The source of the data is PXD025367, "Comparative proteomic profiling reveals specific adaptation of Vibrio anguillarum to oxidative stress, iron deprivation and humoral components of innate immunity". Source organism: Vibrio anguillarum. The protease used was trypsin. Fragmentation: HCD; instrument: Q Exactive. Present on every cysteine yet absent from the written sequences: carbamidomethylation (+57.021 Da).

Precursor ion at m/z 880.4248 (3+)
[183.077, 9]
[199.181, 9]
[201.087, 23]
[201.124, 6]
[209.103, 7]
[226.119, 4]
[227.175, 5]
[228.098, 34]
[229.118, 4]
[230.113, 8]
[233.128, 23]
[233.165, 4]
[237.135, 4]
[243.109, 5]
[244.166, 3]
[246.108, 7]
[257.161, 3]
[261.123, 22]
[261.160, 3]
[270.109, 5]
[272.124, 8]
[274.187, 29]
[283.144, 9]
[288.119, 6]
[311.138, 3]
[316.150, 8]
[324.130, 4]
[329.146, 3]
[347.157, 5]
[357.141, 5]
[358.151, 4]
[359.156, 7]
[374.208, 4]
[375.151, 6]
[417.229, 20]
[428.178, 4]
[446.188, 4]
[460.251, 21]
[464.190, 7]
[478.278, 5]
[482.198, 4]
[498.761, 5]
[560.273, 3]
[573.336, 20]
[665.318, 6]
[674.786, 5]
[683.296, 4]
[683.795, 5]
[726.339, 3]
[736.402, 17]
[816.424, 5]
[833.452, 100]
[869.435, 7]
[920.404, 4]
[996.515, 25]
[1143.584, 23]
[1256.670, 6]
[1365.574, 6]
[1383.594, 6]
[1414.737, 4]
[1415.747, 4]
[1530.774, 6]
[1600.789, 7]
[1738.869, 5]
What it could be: {"SSAEAGNWVHADGTIFYPYIGEVR": "99%"}
Modifications: none | Formula: C120H171N31O37 | Explained intensity: 87% | Backbone bonds with an ion: 14 of 23
Fragment annotation: 183.077 -> internal-AE-H2O, 201.087 -> internal-AE, 201.124 -> internal-EV-CO, 209.103 -> internal-HA, 228.098 -> b3-H2O, 229.118 -> internal-EV, 233.128 -> internal-YP-CO, 233.165 -> internal-IF-CO, 237.135 -> internal-VH, 243.109 -> internal-AGN, 246.108 -> b3, 257.161 -> y2-NH3, 261.123 -> internal-YP, 261.160 -> internal-IF, 270.109 -> internal-SAE-H2O, 272.124 -> internal-AEA, 274.187 -> y2, 283.144 -> internal-FY-CO, 288.119 -> internal-SAE, 311.138 -> internal-FY, 324.130 -> internal-HAD, 329.146 -> internal-AEAG, 347.157 -> a4, 357.141 -> b4-H2O, 358.151 -> internal-GNW, 359.156 -> internal-SAEA, 374.208 -> internal-PYI, 375.151 -> b4, 417.229 -> y7++, 428.178 -> b5-H2O, 446.188 -> b5, 460.251 -> y4, 498.761 -> y8++, 560.273 -> internal-PYIGE, 573.336 -> y5, 683.296 -> b14-H2O++, 683.795 -> b14-H2O++ isotope, 736.402 -> y6, 816.424 -> y7-NH3, 833.452 -> y7, 869.435 -> y15++, 996.515 -> y8, 1143.584 -> y9, 1256.670 -> y10, 1365.574 -> b14-H2O, 1383.594 -> b14, 1414.737 -> y12, 1415.747 -> y12 isotope, 1600.789 -> y14